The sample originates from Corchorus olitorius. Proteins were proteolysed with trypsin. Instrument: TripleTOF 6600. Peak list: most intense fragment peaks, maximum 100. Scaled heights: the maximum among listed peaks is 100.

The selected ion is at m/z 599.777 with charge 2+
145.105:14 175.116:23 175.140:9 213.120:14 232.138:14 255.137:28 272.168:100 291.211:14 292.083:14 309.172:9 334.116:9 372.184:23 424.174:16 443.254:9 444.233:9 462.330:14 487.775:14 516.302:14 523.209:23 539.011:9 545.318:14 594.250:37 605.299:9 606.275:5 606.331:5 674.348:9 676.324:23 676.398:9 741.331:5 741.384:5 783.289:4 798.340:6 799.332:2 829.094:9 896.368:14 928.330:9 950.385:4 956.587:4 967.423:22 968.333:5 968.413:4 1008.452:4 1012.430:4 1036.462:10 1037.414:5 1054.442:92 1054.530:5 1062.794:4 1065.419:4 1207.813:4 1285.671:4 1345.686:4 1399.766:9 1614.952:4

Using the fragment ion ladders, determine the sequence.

Precursor m/z = 599.777, charge = 2+, neutral mass = 1197.539 Da.

The y series goes from the C-terminus, and its starting value is water plus a proton (19.018):
y1 175.116: +156.098 = R
y2 272.168: +97.052 = P
y? 605.299: +333.131 = a gap that may be F + W, or M(+15.99) + W (this step gives no order)
y? 676.324: +71.025 = A
y? 896.368: +220.044 = a gap that may be A + C(+45.99) (this step gives no order)
y? 967.423: +71.055 = A
Delta (MH+ - last y): 231.12 = S with the terminal +144.10

b-ion series, N-terminus onward, starting at 1.007 (a proton):
b1 232.138: +231.131 = S with the terminal +144.10
b? 523.209: +291.071 = residues not identified by this step
b? 594.250: +71.041 = A
b? 741.331: +147.081 = F
b? 798.340: +57.009 = G
Delta mass, final b ion to full peptide (MH+ minus water): 382.20 = residues not identified by this step

Between the cleavages of b 798.340 and y 272.168, by the precursor mass: 129.05 = E

Reading, N- to C-terminus: [iTRAQ4plex]-SA[gap 220.044]AFGEPR (unresolved stretches are given as masses).

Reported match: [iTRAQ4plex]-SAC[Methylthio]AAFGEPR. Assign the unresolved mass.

C[Methylthio]A weighs 220.034, for the gap of 220.044.
Calculated mass 1197.539 Da; observed 1197.539 Da.

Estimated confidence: high, 99%
Ion assignments: 272.168: y2, 594.250: b5, 175.116: y1, 523.209: b4, 676.324: y6, 967.423: y9, 424.174: a3, 232.138: b1, 896.368: y8, 605.299: y5, 798.340: b7, 741.331: b6, 950.385: y9-NH3